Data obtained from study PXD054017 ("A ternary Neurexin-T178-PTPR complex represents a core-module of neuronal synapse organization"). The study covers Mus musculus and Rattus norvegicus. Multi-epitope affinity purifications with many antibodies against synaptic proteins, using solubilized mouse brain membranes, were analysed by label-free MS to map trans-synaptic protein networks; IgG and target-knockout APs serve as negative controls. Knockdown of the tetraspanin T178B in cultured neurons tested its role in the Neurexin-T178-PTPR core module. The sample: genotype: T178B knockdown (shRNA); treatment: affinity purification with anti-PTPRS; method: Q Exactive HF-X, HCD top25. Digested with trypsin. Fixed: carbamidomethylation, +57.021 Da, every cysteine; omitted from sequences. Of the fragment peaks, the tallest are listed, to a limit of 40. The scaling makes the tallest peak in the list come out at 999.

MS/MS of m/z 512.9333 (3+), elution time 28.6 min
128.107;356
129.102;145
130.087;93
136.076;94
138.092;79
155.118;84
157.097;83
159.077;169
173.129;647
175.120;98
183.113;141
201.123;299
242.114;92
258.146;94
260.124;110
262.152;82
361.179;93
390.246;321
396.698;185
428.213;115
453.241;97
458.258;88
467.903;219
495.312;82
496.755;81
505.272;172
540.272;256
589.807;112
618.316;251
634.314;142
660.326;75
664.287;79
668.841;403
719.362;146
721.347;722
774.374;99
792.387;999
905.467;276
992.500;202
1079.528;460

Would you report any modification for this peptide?
Negative.

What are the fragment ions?
792.387 (y(7)), 721.347 (y(6)), 173.129 (a(2)), 1079.528 (y(10)), 668.841 (y(13)^2), 390.246 (y(3)), 201.123 (b(2)), 905.467 (y(8)), 540.272 (y(10)^2), 618.316 (y(12)^2), 992.500 (y(9)), 396.698 (y(7)^2), 505.272 (y(4)), 159.077 (int. TG), 719.362 (y(14)^2), 129.102 (y(1)-H2O), 634.314 (y(5)), 183.113 (b(2)-H2O), 589.807 (y(11)^2), 260.124 (int. TTG), 774.374 (y(7)-H2O), 453.241 (y(8)^2), 258.146 (int. TGV), 130.087 (y(1)-NH3), 361.179 (y(6)^2), 242.114 (int. TTG-H2O), 458.258 (b(5)), 157.097 (int. GV), 496.755 (y(9)^2), 660.326 (y(13)-NH3^2)

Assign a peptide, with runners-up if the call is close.
#1 VTTGVSSIASEDSRK	99%

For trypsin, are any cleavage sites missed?
Uncut after R14; total 1.

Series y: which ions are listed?
y3, y4, y5, y6, y7, y8, y9, y10, y11, y12, y13 and y14.

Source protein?
Teneurin-2 (Tenm2, Q9WTS5, Mus musculus), residues 2571 to 2585 (other genes whose proteins hold it: 1).